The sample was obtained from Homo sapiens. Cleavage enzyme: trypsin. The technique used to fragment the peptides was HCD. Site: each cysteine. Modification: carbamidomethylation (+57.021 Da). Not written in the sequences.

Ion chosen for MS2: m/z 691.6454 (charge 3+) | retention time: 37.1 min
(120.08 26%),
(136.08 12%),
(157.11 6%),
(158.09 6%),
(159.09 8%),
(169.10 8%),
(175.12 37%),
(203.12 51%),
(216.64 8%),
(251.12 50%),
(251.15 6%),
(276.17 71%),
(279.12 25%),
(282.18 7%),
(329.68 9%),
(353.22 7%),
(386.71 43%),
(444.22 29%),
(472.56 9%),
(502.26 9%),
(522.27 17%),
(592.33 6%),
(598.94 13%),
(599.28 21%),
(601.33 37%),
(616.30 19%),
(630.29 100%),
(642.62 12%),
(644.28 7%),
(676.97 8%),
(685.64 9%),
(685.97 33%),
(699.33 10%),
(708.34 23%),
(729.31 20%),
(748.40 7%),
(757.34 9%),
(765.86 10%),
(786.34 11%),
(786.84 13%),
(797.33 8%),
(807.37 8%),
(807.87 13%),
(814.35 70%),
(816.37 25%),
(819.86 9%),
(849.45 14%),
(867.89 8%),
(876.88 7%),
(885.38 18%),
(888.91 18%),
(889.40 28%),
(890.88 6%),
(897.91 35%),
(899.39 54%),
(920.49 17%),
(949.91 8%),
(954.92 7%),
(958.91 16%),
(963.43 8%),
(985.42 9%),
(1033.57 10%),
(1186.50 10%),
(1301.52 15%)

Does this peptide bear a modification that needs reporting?
No.

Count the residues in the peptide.
16 amino acid residues.

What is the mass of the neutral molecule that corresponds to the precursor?
Neutral mass = 3 × (m/z − 1.00728) = 2071.914 Da.

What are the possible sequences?
1. FMYTDWADRDNPETRR, high, 99%

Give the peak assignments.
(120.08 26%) F immonium,
(136.08 12%) Y immonium,
(157.11 6%) y1-H2O,
(158.09 6%) y1-NH3,
(159.09 8%) W immonium,
(169.10 8%) ?,
(175.12 37%) y1,
(203.12 51%) ?,
(216.64 8%) y3(2+),
(251.12 50%) a2,
(251.15 6%) ?,
(276.17 71%) ?,
(279.12 25%) b2,
(282.18 7%) ?,
(329.68 9%) y5(2+),
(353.22 7%) ?,
(386.71 43%) y6(2+),
(444.22 29%) y7(2+),
(472.56 9%) ?,
(502.26 9%) ?,
(522.27 17%) y8(2+),
(592.33 6%) ?,
(598.94 13%) y14(3+),
(599.28 21%) y14(3+) M+1,
(601.33 37%) ?,
(616.30 19%) ?,
(630.29 100%) ?,
(642.62 12%) y15(3+),
(644.28 7%) ?,
(676.97 8%) ?,
(685.64 9%) precursor-H2O(3+),
(685.97 33%) precursor-NH3(3+),
(699.33 10%) y11-H2O(2+),
(708.34 23%) y11(2+),
(729.31 20%) ?,
(748.40 7%) ?,
(757.34 9%) y12-NH3(2+),
(765.86 10%) y12(2+),
(786.34 11%) ?,
(786.84 13%) ?,
(797.33 8%) ?,
(807.37 8%) y13-H2O(2+),
(807.87 13%) y13-NH3(2+),
(814.35 70%) ?,
(816.37 25%) y13(2+),
(819.86 9%) ?,
(849.45 14%) ?,
(867.89 8%) ?,
(876.88 7%) ?,
(885.38 18%) ?,
(888.91 18%) y14-H2O(2+),
(889.40 28%) y14-NH3(2+),
(890.88 6%) ?,
(897.91 35%) y14(2+),
(899.39 54%) ?,
(920.49 17%) ?,
(949.91 8%) b15(2+),
(954.92 7%) y15-NH3(2+),
(958.91 16%) ?,
(963.43 8%) y15(2+),
(985.42 9%) ?,
(1033.57 10%) ?,
(1186.50 10%) b9,
(1301.52 15%) b10